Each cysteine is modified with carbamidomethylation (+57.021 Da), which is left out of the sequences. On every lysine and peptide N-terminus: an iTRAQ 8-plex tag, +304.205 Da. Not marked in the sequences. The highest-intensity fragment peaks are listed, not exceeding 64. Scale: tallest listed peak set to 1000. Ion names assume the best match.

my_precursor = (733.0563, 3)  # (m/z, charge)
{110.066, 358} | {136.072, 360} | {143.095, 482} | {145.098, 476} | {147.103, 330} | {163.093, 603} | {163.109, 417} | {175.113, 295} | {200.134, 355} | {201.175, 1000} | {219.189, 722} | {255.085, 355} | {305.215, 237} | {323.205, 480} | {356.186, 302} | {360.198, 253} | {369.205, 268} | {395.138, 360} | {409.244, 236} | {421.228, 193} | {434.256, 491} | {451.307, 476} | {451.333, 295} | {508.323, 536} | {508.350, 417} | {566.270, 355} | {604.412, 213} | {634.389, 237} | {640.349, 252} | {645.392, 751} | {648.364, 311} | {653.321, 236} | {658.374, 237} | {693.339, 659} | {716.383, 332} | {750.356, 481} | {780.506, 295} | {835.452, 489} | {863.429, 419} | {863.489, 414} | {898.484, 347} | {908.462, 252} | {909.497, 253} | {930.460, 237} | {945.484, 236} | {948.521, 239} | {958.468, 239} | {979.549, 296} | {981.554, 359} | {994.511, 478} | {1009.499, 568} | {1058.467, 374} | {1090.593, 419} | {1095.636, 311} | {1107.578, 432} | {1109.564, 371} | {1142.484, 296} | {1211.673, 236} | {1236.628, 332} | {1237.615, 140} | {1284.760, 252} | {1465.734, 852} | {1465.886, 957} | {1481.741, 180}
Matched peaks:
  305.215 tag ion
  323.205 y3++
  409.244 y5++
  434.256 b1+
  645.392 y3+
  693.339 b4+
  750.356 b5+
  835.452 a6+
  863.429 b6+
  1090.593 y8+
  1107.578 b8+
Putative peptide: EGSDGIMLSGETAHGK, 90%
Chemical formula: C78[13C]14H153N25[15N]2O32S | Monoisotopic mass: 2196.1306 Da | Explained intensity: 21% | Bonds covered: 7 of 15 | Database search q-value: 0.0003 | Protein match: Pyruvate kinase (DS421_19g676130, A0A6B9VHT6) | Species: Arachis hypogaea | Neutral mass: 2196.147 Da | Order not fixed by the main ion series: G2-D4, M7-L8, S9-E11, T12-A13, H14-K16

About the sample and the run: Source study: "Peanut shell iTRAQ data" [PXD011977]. The biological material was derived from Arachis hypogaea. Sample conditions: run type: fraction series; material: shell; extract: high-pH reversed-phase peptide fraction; itraq channels: mixed treatment conditions. Enzyme used for proteolysis: trypsin. Acquisition instrument: TripleTOF 5600.